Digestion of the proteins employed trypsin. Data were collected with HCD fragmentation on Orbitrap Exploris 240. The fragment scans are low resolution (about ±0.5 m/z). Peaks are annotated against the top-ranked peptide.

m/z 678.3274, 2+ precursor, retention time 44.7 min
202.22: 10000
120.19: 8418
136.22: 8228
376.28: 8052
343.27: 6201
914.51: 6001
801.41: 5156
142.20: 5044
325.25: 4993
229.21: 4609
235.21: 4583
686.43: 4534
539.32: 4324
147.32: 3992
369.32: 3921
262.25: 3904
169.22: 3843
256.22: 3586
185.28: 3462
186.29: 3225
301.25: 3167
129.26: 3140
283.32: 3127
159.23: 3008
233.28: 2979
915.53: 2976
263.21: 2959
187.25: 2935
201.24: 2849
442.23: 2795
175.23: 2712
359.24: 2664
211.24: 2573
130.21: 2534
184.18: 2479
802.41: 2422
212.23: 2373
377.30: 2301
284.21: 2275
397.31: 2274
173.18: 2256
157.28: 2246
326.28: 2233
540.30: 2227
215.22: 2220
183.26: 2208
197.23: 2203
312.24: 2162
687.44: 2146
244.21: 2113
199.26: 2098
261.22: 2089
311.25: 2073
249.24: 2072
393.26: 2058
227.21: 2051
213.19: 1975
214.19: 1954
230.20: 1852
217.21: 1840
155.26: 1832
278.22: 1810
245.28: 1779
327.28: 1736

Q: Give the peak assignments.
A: {"120.19": "immonium F", "136.22": "immonium Y", "376.28": "y3", "343.27": "b3", "914.51": "y7", "801.41": "y6", "142.20": "b1", "325.25": "b3-18", "229.21": "b2", "686.43": "y5", "539.32": "y4", "147.32": "y1", "262.25": "y2", "129.26": "y1-18", "915.53": "y7 iso1", "201.24": "a2", "442.23": "b4", "359.24": "y3-17", "211.24": "b2-18", "802.41": "y6 iso1", "377.30": "y3 iso1", "687.44": "y5 iso1", "244.21": "y2-18"}

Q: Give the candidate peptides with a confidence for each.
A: [Acetyl]-VSNVIDFYNDK
Chance of being right: 99%